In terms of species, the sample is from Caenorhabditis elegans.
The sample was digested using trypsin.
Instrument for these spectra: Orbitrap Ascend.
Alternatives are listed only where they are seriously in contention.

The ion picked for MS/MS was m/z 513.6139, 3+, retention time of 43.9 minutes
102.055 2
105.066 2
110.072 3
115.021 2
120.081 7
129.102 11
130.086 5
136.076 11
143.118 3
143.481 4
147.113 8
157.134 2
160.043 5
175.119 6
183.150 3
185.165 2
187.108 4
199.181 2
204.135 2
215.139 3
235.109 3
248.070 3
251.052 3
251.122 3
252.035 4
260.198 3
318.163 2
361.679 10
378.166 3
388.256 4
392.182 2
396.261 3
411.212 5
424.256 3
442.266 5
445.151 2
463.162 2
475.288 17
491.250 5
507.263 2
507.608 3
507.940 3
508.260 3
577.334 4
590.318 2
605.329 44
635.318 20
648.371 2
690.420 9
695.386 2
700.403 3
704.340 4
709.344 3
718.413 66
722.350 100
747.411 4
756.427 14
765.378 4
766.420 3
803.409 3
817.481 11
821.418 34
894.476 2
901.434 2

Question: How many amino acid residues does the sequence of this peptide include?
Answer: Residues: 14.

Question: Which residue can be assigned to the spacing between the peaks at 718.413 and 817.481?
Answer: The two peaks differ by 99.068; this matches valine (V), residue mass 99.068.

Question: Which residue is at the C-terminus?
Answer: The residue is lysine (K).

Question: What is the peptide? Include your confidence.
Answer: KVVDYLVSC(+57.02)SGALK
Match confidence: secure, 99%

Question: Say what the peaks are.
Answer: [(147.113, "y1"), (260.198, "y2"), (388.256, "y4"), (475.288, "y5"), (635.318, "y6"), (318.163, "y6++"), (722.350, "y7"), (361.679, "y7++"), (821.418, "y8"), (411.212, "y8++"), (442.266, "b4"), (605.329, "b5"), (718.413, "b6"), (817.481, "b7"), (129.102, "y1-H2O"), (130.086, "y1-NH3"), (704.340, "y7-H2O"), (803.409, "y8-H2O"), (424.256, "b4-H2O"), (700.403, "b6-H2O"), (577.334, "a5"), (690.420, "a6"), (507.608, "precursor-H2O+++"), (507.940, "precursor-NH3+++"), (187.108, "int(VS)"), (248.070, "int(SC(+57.02))"), (378.166, "int(VDY)"), (392.182, "int(DYL)"), (491.250, "int(VDYL)"), (136.076, "Imm-Y")]

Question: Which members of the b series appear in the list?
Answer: b4, b5, b6 and b7.

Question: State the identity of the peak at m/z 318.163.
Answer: The ion y6++ accounts for m/z 318.163: the last 6 residues (CSGALK), charge 2+.

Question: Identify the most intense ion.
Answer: mz=722.350; ion=y7; description=the last 7 residues (SCSGALK), charge 1+

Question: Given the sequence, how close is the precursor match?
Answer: The error is +1.6 ppm relative to the theoretical m/z of 513.6131.